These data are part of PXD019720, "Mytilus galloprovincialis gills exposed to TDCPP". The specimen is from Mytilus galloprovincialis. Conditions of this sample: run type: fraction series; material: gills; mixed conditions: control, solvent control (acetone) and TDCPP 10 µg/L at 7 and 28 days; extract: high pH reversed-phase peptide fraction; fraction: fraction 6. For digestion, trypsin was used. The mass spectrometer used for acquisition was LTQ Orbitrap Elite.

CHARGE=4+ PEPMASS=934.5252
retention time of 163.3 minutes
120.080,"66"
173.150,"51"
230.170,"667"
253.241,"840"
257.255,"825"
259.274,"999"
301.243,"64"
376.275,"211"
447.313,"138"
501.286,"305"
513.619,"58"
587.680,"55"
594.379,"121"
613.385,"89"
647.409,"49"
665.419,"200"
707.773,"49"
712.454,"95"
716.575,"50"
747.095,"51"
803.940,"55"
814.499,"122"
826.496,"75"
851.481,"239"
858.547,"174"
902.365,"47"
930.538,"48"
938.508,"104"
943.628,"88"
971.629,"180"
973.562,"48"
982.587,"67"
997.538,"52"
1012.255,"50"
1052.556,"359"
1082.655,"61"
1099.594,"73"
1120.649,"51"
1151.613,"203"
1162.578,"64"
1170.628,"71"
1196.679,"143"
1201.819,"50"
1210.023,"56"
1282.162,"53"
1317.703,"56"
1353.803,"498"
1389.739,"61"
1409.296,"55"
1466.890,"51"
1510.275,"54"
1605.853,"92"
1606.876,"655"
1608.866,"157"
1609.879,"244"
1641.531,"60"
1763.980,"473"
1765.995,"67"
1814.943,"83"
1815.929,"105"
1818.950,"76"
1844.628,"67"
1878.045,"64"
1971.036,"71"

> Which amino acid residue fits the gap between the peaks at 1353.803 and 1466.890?
With a residue mass of 113.084, leucine or isoleucine (L/I) matches the gap of 113.087.

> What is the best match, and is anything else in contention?
(+229.16)-VGDK(+229.16)LPAVDLFENDPGTK(+229.16)VNSGEAFAK(+229.16)
Probability correct: 0.99
Other possibilities: none

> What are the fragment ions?
120.080 imm. F, 230.170 cleaved tag, 301.243 a1, 376.275 y1, 447.313 y2, 501.286 b3, 594.379 y3, 613.385 int PGTK(+229.16), 647.409 y4-H2O, 665.419 y4, 712.454 int PGTK(+229.16)V, 826.496 int PGTK(+229.16)VN, 851.481 y6, 858.547 b4, 938.508 y7, 943.628 a5, 971.629 b5, 1052.556 y8, 1151.613 y9, 1353.803 b9, 1466.890 b10, 1763.980 y13

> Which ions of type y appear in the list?
y1, y2, y3, y4, y6, y7, y8, y9 and y13.

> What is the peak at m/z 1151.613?
m/z 1151.613: y9, the last 9 residues (VNSGEAFAK), charge 1+.